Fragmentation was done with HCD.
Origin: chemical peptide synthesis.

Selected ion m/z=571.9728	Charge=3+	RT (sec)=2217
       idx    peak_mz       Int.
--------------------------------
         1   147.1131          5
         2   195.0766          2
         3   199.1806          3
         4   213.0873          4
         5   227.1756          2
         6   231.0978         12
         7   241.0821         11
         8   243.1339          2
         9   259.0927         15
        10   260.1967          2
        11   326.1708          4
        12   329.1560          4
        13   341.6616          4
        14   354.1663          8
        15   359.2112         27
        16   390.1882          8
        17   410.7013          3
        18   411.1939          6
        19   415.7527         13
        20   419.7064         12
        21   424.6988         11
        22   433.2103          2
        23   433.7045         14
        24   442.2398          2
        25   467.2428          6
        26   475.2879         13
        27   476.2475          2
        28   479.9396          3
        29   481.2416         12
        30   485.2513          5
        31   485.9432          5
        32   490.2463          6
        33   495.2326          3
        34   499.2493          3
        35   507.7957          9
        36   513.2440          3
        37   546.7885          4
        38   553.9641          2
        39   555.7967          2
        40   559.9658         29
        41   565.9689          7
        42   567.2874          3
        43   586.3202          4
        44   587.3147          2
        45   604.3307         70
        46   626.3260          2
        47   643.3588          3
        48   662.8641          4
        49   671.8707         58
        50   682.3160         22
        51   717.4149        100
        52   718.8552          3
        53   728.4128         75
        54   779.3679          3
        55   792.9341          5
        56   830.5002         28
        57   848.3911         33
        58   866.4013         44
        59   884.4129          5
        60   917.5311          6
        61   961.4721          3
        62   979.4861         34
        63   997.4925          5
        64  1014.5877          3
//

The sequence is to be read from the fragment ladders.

The precursor at m/z 571.9728 with charge 3+ has a neutral mass of 1712.897 Da.

Start at 19.018 (water plus a proton) and follow the y series from the C-terminus:
y1 147.1131: +128.0953 = K
y2 260.1967: +113.0836 = L/I
y4 475.2879: +215.0912 = maybe N + T, or Q + S; order not shown
y5 604.3307: +129.0428 = E
y6 717.4149: +113.0842 = L/I
y7 830.5002: +113.0853 = L/I
y8 917.5311: +87.0309 = S
y9 1014.5877: +97.0566 = P
What remains between the final y ion and the whole peptide (MH+)? 699.32 = residues not identified by this step

We read the b series from the N-terminus, starting from a proton (1.007):
b2 259.0927: +258.0854 = perhaps E + E
b 884.4129: +625.3202 = residues not identified by this step
b 997.4925: +113.0796 = L/I

Across the two ladders, b 259.0927 to the complement of y 1014.5877: 441.23 = residues not identified by this step

The steps fix [gap 258.0854][gap 441.23]PSLLE[gap 215.0912]LK, where a mass stands for residues that they leave open. Mass does not tell L from I, so L stands for either.

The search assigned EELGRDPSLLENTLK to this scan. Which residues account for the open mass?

Gap 258.0854 -> EE (258.085)
Gap 441.23 -> LGRD (441.234)
Gap 215.0912 -> NT (215.091)
The whole peptide comes to 1712.894 Da, against 1712.897 measured.

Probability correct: 0.99
Assigned peaks: y1 = 147.1131 | LL-CO internal = 199.1806 | DP internal = 213.0873 | LL internal = 227.1756 | a2 = 231.0978 | b2-H2O = 241.0821 | EL internal = 243.1339 | b2 = 259.0927 | y2 = 260.1967 | GRD internal = 329.1560 | b6-H2O++ = 341.6616 | b3-H2O = 354.1663 | y6++ = 359.2112 | b7-H2O++ = 390.1882 | y7++ = 415.7527 | b8-H2O++ = 433.7045 | LGRD internal = 442.2398 | y4 = 475.2879 | y13+++ = 485.9432 | b9-H2O++ = 490.2463 | b9++ = 499.2493 | y9++ = 507.7957 | b10-H2O++ = 546.7885 | b10++ = 555.7967 | p-H2O+++ = 565.9689 | b5-H2O = 567.2874 | y5-H2O = 586.3202 | y5 = 604.3307 | y11++ = 643.3588 | y12-H2O++ = 662.8641 | y12++ = 671.8707 | b6-H2O = 682.3160 | y6 = 717.4149 | b13-H2O++ = 718.8552 | y13++ = 728.4128 | b7-H2O = 779.3679 | y14++ = 792.9341 | y7 = 830.5002 | b8-H2O = 866.4013 | b8 = 884.4129 | y8 = 917.5311 | b9-H2O = 979.4861 | b9 = 997.4925 | y9 = 1014.5877